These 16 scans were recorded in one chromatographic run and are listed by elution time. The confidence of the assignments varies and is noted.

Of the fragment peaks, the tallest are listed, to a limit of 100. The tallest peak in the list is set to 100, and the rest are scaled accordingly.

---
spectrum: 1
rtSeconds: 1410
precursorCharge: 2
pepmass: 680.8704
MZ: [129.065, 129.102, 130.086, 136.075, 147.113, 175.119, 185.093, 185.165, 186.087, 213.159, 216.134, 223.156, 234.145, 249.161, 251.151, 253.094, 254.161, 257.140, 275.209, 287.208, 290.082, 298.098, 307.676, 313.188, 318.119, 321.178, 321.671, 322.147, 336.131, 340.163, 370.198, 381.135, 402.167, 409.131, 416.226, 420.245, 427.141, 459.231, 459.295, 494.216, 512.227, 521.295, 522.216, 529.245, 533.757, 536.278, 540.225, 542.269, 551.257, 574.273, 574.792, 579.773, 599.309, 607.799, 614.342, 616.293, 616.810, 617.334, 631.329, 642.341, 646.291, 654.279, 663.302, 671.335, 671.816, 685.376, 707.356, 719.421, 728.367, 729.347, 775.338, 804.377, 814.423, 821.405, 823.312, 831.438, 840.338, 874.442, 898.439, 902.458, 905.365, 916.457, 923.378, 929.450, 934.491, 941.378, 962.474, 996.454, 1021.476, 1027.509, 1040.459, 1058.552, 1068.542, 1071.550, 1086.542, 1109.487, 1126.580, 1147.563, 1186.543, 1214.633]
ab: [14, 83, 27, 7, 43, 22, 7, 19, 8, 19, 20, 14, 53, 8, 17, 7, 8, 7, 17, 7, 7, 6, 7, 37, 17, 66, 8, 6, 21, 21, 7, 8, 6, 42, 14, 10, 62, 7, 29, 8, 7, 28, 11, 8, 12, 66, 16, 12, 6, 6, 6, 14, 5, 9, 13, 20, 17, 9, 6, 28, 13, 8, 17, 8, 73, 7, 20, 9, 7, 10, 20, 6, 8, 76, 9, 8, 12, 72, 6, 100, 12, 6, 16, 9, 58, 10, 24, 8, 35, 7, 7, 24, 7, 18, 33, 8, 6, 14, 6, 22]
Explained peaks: [(129.102, "y1-H2O"), (130.086, "y1-NH3"), (136.075, "imm Y"), (147.113, "y1"), (254.161, "b2"), (275.209, "y2"), (321.671, "b5++"), (370.198, "b6++"), (459.295, "y4"), (599.309, "b10-NH3++"), (614.342, "a5"), (642.341, "b5"), (719.421, "y6"), (902.458, "b7"), (1058.552, "a9"), (1068.542, "b9-H2O"), (1086.542, "b9"), (1214.633, "b10")]
Putative peptide: RPQPYPYPSKK - almost certain
Calculated mass: 1359.7299 Da
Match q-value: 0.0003
Likely co-fragmented peptide: EC[+57.0215]HLNADTVSSK [z=2] - y2 234.145, b2 290.082, y3 321.178, y4 420.245, b3 427.141, y5 521.295, b4 540.225, y7 707.356, y8 821.405, b7 840.338, y9 934.491, b8 941.378, y10 1071.550

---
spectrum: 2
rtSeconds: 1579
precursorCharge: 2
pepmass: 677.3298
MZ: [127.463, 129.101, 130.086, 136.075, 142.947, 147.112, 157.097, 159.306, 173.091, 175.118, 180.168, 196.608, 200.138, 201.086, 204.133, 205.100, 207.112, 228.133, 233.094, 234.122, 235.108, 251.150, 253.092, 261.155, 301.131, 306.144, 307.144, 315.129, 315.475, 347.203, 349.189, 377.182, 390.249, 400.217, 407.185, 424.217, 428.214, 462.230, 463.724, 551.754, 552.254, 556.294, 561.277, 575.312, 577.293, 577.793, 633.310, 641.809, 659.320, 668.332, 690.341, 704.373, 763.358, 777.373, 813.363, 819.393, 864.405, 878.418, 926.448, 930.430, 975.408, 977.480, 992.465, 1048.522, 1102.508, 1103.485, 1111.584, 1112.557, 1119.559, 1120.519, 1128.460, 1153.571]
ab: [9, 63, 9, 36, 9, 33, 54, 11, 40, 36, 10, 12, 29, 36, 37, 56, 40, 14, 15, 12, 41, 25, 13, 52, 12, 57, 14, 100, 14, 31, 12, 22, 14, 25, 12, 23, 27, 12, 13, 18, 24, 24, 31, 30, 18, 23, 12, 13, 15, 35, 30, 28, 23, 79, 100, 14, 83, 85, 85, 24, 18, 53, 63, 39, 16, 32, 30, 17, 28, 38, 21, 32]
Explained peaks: [(129.101, "y1-H2O"), (130.086, "y1-NH3"), (136.075, "imm Y"), (147.112, "y1"), (173.091, "a2"), (201.086, "b2"), (204.133, "y2"), (261.155, "y3"), (315.129, "b3"), (400.217, "a4"), (407.185, "y7++"), (424.217, "y4"), (428.214, "b4"), (463.724, "y8++"), (561.277, "y5"), (577.293, "y10++"), (577.793, "y10++ isotope"), (641.809, "y11++"), (813.363, "y7"), (926.448, "y8"), (930.430, "b8"), (1153.571, "y10")]
Putative peptide: AENLLHDHYGGK - almost certain
Calculated mass: 1352.6473 Da
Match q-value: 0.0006

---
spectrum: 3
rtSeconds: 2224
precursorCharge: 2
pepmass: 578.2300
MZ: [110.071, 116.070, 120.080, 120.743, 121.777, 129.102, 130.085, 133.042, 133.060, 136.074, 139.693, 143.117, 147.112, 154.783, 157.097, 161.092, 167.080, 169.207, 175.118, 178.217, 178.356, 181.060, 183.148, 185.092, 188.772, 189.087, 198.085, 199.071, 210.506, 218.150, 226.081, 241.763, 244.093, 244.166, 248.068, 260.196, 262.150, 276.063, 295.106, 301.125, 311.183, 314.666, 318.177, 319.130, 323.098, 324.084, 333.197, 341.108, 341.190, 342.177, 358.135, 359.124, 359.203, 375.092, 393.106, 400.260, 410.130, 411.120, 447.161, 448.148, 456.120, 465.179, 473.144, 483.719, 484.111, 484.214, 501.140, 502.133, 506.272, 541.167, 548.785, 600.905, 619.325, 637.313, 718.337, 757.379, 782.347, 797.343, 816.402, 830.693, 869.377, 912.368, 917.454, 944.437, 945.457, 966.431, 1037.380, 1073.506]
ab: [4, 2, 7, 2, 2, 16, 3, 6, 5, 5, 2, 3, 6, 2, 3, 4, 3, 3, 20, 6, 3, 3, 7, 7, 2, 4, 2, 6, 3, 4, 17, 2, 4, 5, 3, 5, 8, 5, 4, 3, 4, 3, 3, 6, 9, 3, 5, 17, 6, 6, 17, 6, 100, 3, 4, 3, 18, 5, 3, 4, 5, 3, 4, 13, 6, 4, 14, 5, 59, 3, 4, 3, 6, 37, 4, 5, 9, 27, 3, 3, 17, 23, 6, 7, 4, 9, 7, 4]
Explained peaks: [(120.080, "imm F"), (133.042, "imm C(cam)"), (157.097, "int PS-CO"), (167.080, "int PS-H2O"), (175.118, "y1"), (185.092, "int PS"), (226.081, "b2-H2O"), (244.093, "b2"), (248.068, "int DC[+57.0215]-CO"), (262.150, "y2"), (276.063, "int DC[+57.0215]"), (341.108, "b3-H2O"), (341.190, "y3-H2O"), (342.177, "y3-NH3"), (359.203, "y3"), (501.140, "b4-H2O"), (506.272, "y4"), (637.313, "y5"), (797.343, "y6"), (912.368, "y7")]
Putative peptide: ENDC[+57.0215]MFPSR - almost certain
Calculated mass: 1154.4485 Da
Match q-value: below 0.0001

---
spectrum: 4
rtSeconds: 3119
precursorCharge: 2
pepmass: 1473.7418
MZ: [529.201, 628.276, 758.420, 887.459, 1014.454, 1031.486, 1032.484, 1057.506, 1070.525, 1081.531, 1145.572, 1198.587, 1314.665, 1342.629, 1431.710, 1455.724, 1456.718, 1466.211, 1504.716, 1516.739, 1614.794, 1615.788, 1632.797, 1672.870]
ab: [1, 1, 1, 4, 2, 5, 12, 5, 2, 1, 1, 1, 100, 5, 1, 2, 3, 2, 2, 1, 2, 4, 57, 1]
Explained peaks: [(1672.870, "y15")]
Putative peptide: YPSSEDGIQVVVIDGNQGRVVSHTSFR - less likely

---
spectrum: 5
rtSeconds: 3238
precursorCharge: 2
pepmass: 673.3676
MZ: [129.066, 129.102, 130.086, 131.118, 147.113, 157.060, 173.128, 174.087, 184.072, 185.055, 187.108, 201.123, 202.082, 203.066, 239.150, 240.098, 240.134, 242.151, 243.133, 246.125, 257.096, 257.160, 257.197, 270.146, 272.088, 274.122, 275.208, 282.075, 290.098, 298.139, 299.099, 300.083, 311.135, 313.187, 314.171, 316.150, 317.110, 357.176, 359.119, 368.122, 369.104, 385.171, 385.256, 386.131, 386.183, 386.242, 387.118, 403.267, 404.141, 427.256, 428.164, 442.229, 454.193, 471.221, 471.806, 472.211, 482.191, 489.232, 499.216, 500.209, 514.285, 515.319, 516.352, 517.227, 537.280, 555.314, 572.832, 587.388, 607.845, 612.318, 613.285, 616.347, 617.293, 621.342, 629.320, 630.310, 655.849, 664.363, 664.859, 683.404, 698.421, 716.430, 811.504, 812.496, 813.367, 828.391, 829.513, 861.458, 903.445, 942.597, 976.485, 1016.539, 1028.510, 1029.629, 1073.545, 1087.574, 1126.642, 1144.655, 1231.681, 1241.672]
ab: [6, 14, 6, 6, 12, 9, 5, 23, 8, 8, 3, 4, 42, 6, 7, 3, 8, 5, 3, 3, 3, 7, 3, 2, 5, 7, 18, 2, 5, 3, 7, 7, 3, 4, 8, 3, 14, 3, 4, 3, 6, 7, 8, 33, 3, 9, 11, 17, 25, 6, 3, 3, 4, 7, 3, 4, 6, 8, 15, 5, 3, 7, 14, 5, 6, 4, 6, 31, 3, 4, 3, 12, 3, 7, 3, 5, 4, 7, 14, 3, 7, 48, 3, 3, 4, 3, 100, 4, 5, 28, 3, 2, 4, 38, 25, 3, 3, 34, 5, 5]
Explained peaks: [(129.102, "y1-H2O"), (130.086, "y1-NH3"), (147.113, "y1"), (173.128, "int SI-CO"), (174.087, "a2"), (184.072, "b2-H2O"), (185.055, "b2-NH3"), (201.123, "int SI"), (202.082, "b2"), (203.066, "int SD"), (242.151, "int IQ"), (243.133, "int LE"), (257.160, "int QK"), (257.197, "y2-H2O"), (272.088, "int SDS-H2O"), (275.208, "y2"), (290.098, "int SDS"), (298.139, "int DSI-H2O"), (299.099, "b3-H2O"), (300.083, "b3-NH3"), (313.187, "int AIQ"), (314.171, "int LEA"), (316.150, "int DSI"), (317.110, "b3"), (385.256, "y3-H2O"), (386.131, "b4-H2O"), (386.242, "y3-NH3"), (387.118, "b4-NH3"), (403.267, "y3"), (404.141, "b4"), (427.256, "int ILEA"), (442.229, "int EAIQ"), (471.806, "y8++"), (489.232, "a5"), (499.216, "b5-H2O"), (515.319, "y9++"), (516.352, "y4"), (517.227, "b5"), (572.832, "y10++"), (587.388, "y5"), (613.285, "b6-NH3"), (616.347, "y11++"), (630.310, "b6"), (664.363, "prec-H2O++"), (664.859, "prec-NH3++"), (698.421, "y6-H2O"), (716.430, "y6"), (811.504, "y7-H2O"), (813.367, "b8-NH3"), (829.513, "y7"), (942.597, "y8"), (1029.629, "y9"), (1126.642, "y10-H2O"), (1144.655, "y10"), (1231.681, "y11")]
Putative peptide: NSDSILEAIQKK - almost certain
Calculated mass: 1344.7249 Da
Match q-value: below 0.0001

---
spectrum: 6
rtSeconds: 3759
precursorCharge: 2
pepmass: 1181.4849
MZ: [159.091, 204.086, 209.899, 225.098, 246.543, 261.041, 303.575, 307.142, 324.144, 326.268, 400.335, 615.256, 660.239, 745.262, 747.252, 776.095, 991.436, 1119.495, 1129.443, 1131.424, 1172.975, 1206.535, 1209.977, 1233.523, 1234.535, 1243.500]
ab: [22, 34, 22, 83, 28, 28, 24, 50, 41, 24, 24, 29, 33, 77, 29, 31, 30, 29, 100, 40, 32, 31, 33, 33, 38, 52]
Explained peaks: [(159.091, "imm W"), (225.098, "b2"), (307.142, "y2"), (615.256, "b5"), (660.239, "int PTWC[+57.0215]D"), (745.262, "y5"), (991.436, "b8"), (1119.495, "b9"), (1129.443, "y8"), (1172.975, "prec-NH3++"), (1233.523, "b10"), (1234.535, "b10 isotope"), (1243.500, "y9")]
Putative peptide: HSFQDTQFQNPTWC[+57.0215]DYC[+57.0215]K - highly likely
Calculated mass: 2360.9579 Da
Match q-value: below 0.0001

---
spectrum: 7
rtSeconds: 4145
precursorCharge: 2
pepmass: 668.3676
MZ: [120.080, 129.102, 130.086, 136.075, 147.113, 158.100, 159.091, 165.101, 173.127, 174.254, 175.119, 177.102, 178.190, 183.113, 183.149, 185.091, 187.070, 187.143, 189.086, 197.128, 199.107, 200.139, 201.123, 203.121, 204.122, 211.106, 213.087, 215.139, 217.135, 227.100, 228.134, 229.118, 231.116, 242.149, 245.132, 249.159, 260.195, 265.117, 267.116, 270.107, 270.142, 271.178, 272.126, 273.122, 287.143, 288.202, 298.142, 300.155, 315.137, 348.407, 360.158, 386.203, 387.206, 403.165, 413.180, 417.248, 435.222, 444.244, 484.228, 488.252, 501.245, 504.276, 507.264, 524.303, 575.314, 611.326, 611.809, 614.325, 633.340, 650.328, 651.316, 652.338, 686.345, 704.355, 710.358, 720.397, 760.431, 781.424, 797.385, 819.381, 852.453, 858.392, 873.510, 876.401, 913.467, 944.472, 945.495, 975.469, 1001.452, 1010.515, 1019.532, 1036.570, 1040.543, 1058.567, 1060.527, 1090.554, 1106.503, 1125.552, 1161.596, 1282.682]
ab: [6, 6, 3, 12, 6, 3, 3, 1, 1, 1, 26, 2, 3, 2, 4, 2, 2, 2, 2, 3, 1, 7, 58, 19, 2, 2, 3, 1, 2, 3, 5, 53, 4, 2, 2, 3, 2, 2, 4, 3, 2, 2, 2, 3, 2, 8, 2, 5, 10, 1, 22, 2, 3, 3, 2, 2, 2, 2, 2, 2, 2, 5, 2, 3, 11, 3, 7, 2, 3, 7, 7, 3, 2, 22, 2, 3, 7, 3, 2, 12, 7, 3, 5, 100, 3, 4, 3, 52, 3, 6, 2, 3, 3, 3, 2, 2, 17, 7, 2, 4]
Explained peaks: [(129.102, "y1-H2O"), (130.086, "y1-NH3"), (136.075, "imm Y"), (147.113, "y1"), (187.070, "b2"), (260.195, "y2"), (300.155, "b3"), (524.303, "y4"), (760.431, "y6"), (873.510, "y7"), (913.467, "b8"), (1019.532, "y8-NH3"), (1036.570, "y8")]
Putative peptide: ADLYIHVTYIK - highly likely
Calculated mass: 1334.7234 Da
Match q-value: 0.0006
Likely co-fragmented peptide: DLMVGDEASELR [z=2] - y1 175.119, b2 229.118, y2 288.202, b3 360.158, y4 504.276, y5 575.314, y6 704.355, y7 819.381, y8 876.401, y9 975.469, y10 1106.503

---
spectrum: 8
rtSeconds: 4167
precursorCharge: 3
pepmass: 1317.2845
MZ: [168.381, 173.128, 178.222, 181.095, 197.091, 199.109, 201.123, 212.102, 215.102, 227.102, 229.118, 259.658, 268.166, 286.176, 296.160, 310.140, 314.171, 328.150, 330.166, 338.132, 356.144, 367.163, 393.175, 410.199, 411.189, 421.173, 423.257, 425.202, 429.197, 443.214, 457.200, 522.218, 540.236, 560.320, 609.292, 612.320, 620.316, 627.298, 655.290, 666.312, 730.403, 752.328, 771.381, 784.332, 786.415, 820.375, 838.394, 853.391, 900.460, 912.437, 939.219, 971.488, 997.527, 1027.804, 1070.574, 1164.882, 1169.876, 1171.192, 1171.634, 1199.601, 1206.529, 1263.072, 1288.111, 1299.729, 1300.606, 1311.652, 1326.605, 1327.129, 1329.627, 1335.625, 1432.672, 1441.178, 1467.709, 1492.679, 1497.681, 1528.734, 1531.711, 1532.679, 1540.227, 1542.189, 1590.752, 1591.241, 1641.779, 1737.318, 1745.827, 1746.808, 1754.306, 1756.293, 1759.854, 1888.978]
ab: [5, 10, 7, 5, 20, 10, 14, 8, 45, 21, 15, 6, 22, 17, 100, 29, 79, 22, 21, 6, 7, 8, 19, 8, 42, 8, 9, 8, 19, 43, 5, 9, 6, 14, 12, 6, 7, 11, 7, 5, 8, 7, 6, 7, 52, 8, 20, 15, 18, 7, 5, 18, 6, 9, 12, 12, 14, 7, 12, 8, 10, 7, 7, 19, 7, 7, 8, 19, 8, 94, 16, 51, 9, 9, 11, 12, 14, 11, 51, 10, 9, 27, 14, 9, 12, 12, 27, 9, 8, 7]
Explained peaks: [(173.128, "int TV-CO"), (181.095, "int TP-H2O"), (197.091, "b2-H2O"), (199.109, "int TP"), (201.123, "int TV"), (212.102, "int PN"), (215.102, "b2"), (227.102, "int EP"), (229.118, "int VE"), (286.176, "a3"), (296.160, "b3-H2O"), (310.140, "int PET-H2O"), (314.171, "b3"), (328.150, "int PET"), (330.166, "int TVE"), (338.132, "int EPE-H2O"), (356.144, "int EPE"), (423.257, "y3"), (425.202, "b4-H2O"), (429.197, "int PETT"), (443.214, "b4"), (560.320, "y4"), (627.298, "int PETTPT"), (655.290, "int PPTTEE"), (786.415, "y6"), (820.375, "y14-H2O++"), (853.391, "b8-H2O"), (900.460, "y7"), (971.488, "y8"), (1070.574, "y9"), (1199.601, "y10"), (1326.605, "y23-H2O++"), (1327.129, "y23-NH3++"), (1335.625, "y23++"), (1432.672, "y25-NH3++"), (1441.178, "y25++"), (1528.734, "y13"), (1531.711, "y27-NH3++"), (1540.227, "y27++"), (1590.752, "y28++"), (1591.241, "y28++ isotope"), (1745.827, "y31-NH3++"), (1754.306, "y31++")]
Putative peptide: [+42.0106]-ATVEPETTPTPNPPTTEEEKTESNQEVANPEHYIK - highly likely
Calculated mass: 3948.8389 Da
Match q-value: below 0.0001

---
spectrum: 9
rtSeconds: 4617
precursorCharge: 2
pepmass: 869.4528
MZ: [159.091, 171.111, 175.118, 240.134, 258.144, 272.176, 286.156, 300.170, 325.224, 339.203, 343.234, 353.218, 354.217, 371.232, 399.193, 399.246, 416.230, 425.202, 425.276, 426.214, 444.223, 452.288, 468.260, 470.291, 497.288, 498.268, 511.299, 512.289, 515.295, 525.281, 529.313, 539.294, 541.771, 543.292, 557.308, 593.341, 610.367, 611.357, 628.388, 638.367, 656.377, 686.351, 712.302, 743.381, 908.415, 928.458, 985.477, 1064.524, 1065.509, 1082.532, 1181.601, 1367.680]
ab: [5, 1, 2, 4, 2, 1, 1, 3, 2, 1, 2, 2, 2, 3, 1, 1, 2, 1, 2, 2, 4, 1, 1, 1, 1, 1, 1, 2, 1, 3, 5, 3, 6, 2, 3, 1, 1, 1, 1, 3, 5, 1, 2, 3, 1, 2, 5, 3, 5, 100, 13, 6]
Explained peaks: [(159.091, "imm W"), (171.111, "b2"), (175.118, "y1"), (240.134, "b3-H2O"), (258.144, "b3"), (272.176, "int LW-CO"), (286.156, "int WV"), (300.170, "int LW"), (343.234, "a4"), (353.218, "b4-H2O"), (354.217, "y3-NH3"), (371.232, "b4"), (444.223, "int GSLW"), (468.260, "y4-NH3"), (525.281, "y5-NH3"), (529.313, "a5"), (539.294, "b5-H2O"), (541.771, "y12++"), (557.308, "b5"), (638.367, "b6-H2O"), (656.377, "b6"), (686.351, "y7"), (743.381, "y8"), (928.458, "y10"), (985.477, "y11"), (1064.524, "y12-H2O"), (1065.509, "y12-NH3"), (1082.532, "y12"), (1181.601, "y13"), (1367.680, "b15")]
Putative peptide: LGSLWVPGGQGGSGNPVR - almost certain
Calculated mass: 1736.8958 Da
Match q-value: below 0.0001

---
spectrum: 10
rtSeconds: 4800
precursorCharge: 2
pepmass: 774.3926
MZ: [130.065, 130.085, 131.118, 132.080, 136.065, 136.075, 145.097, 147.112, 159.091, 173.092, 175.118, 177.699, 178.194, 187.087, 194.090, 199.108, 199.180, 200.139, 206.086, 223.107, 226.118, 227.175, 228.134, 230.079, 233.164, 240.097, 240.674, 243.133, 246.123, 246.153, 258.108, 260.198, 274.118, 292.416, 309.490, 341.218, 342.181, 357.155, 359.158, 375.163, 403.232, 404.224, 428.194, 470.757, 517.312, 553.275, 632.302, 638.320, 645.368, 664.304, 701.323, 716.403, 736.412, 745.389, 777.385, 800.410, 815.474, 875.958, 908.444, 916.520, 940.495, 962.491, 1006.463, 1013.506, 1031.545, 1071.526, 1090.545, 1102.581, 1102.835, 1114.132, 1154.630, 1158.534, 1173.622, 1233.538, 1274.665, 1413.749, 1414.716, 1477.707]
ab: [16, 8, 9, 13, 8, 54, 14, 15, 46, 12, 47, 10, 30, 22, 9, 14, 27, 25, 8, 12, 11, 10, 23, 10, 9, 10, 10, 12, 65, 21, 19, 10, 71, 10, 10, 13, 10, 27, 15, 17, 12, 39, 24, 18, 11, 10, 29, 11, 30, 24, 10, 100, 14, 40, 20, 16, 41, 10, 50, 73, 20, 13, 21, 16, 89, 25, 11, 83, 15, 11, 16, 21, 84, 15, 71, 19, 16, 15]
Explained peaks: [(145.097, "int TA-CO"), (159.091, "imm W"), (173.092, "int TA"), (175.118, "y1"), (246.123, "a2"), (258.108, "int AAD"), (274.118, "b2"), (357.155, "b3-H2O"), (359.158, "int TAAD"), (375.163, "b3"), (404.224, "y3"), (428.194, "b4-H2O"), (517.312, "y4"), (645.368, "y5"), (716.403, "y6"), (815.474, "y7"), (916.520, "y8"), (1031.545, "y9"), (1102.581, "y10"), (1173.622, "y11"), (1274.665, "y12")]
Putative peptide: SWTAADTVAQITQR - almost certain
Calculated mass: 1546.7740 Da
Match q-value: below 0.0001

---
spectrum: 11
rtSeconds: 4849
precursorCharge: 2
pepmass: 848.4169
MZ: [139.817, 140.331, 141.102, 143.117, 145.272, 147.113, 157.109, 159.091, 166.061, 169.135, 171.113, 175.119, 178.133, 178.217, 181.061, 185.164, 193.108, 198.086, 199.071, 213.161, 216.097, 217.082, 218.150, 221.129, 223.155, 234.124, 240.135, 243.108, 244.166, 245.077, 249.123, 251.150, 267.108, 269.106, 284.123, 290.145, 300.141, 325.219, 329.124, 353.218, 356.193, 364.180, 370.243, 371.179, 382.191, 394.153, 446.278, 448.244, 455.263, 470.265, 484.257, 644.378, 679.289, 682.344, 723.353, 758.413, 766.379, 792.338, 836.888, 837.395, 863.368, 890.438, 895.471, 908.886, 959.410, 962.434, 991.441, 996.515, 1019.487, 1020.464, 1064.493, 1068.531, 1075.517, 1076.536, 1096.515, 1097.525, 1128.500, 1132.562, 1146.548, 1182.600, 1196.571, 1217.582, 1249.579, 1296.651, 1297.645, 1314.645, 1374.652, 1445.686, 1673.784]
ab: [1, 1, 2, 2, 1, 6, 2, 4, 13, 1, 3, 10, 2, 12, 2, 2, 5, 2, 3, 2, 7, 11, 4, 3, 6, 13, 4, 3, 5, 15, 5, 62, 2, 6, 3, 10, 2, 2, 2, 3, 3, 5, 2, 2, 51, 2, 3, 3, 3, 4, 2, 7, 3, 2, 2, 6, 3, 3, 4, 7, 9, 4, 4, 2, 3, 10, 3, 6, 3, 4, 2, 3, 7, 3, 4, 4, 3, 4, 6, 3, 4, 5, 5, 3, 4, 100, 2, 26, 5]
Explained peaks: [(143.117, "int VA-CO"), (157.109, "y1-H2O"), (171.113, "int VA"), (175.119, "y1"), (185.164, "int LV-CO"), (213.161, "int LV"), (223.155, "a2"), (240.135, "int PAA"), (251.150, "b2"), (269.106, "int HM"), (290.145, "y2"), (353.218, "int PAAL"), (364.180, "b3-H2O"), (382.191, "b3"), (723.353, "y13++"), (863.368, "y7"), (962.434, "y8"), (1075.517, "y9"), (1146.548, "y10"), (1217.582, "y11"), (1314.645, "y12"), (1445.686, "y13")]
Putative peptide: IHMPAALVANLC[+57.0215]DDR - almost certain
Calculated mass: 1694.8232 Da
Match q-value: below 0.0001

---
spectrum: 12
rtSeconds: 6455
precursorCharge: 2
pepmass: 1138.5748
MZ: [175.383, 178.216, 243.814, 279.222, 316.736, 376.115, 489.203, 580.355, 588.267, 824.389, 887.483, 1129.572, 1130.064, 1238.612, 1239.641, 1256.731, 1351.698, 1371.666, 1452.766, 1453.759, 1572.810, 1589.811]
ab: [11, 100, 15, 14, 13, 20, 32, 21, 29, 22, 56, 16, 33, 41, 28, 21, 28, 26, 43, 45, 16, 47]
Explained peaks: [(376.115, "b3"), (489.203, "b4"), (588.267, "b5"), (824.389, "b7"), (887.483, "y8"), (1129.572, "prec-H2O++"), (1130.064, "prec-NH3++"), (1238.612, "y11"), (1351.698, "y12"), (1371.666, "b12-H2O"), (1452.766, "y13"), (1453.759, "y13 isotope"), (1572.810, "y14-NH3"), (1589.811, "y14")]
Putative peptide: EMDIVVHTLSTYPELNSSIK - highly likely
Calculated mass: 2275.1406 Da
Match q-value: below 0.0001

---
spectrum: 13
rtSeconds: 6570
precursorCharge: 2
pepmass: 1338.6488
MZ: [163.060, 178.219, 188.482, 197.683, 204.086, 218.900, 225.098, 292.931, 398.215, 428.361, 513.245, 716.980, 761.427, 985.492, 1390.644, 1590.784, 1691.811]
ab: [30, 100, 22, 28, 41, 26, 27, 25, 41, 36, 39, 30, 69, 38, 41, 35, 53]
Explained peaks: [(398.215, "b3"), (513.245, "b4"), (761.427, "y6"), (985.492, "b8"), (1390.644, "y11"), (1590.784, "y13"), (1691.811, "y14")]
Putative peptide: IFHDLDMLTTVQEENEPVIYNR - highly likely
Calculated mass: 2675.2901 Da
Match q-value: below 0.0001

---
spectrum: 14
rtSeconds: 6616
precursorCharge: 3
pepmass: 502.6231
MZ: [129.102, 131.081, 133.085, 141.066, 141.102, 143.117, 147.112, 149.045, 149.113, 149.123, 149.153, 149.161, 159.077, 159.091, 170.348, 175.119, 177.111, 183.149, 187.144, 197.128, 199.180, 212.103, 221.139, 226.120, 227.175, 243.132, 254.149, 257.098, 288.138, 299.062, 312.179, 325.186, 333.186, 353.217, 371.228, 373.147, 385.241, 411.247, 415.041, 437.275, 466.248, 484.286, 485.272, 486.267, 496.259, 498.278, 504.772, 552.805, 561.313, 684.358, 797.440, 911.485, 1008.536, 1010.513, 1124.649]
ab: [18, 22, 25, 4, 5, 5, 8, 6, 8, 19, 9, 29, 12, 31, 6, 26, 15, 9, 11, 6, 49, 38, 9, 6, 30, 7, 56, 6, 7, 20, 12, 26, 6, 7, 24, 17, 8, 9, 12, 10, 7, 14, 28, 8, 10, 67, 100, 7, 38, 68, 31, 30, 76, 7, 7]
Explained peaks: [(131.081, "a2"), (141.066, "b2-H2O"), (159.077, "b2"), (159.091, "imm W"), (175.119, "y1"), (199.180, "int LI-CO"), (212.103, "int PN"), (227.175, "int LI"), (254.149, "b3-H2O"), (312.179, "y2"), (325.186, "int LPN"), (385.241, "b4"), (411.247, "y3"), (486.267, "int LWSV"), (496.259, "y8-NH3++"), (498.278, "y4"), (504.772, "y8++"), (552.805, "y9-NH3++"), (561.313, "y9++"), (684.358, "y5"), (797.440, "y6"), (911.485, "y7"), (1008.536, "y8")]
Putative peptide: GTLILPNLWSVHR - almost certain
Calculated mass: 1504.8514 Da
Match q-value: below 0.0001

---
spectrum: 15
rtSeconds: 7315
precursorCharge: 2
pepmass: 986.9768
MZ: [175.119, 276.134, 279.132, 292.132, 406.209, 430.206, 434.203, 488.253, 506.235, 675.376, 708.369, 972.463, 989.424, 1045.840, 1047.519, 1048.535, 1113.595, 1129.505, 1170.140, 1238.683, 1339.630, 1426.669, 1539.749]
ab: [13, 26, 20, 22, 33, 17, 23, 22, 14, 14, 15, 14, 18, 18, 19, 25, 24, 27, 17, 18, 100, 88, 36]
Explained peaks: [(406.209, "a5"), (434.203, "b5"), (1129.505, "y9"), (1339.630, "y11"), (1426.669, "y12"), (1539.749, "y13")]
Putative peptide: AASGFISPLSAEC[+57.0215]MLQYK - about even

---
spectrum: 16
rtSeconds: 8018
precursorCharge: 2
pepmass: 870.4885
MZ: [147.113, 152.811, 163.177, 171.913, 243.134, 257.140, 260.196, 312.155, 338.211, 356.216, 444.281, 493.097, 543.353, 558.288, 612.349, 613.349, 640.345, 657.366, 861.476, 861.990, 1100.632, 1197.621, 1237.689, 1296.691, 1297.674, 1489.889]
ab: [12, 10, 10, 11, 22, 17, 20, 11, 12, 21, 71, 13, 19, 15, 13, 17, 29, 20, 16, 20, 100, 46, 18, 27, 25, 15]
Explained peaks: [(147.113, "y1"), (243.134, "b2"), (260.196, "y2"), (338.211, "b3-H2O"), (356.216, "b3"), (444.281, "y4"), (543.353, "y5"), (558.288, "int PALFE"), (612.349, "a5"), (640.345, "b5"), (861.476, "prec-H2O++"), (1100.632, "y10"), (1197.621, "b10"), (1237.689, "y11"), (1296.691, "b11")]
Putative peptide: ELLFHPALFEVPSLK - almost certain
Calculated mass: 1738.9658 Da
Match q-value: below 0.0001

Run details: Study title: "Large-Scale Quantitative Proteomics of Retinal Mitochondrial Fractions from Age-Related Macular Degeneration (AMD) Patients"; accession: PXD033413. Species of origin: Homo sapiens. Sample conditions: material: retinal pigment epithelium, organelle-enriched fraction; clinical group: early AMD (Minnesota Grading System stage 2). Protein cleavage by trypsin. Note that the instrument was Orbitrap Fusion Lumos.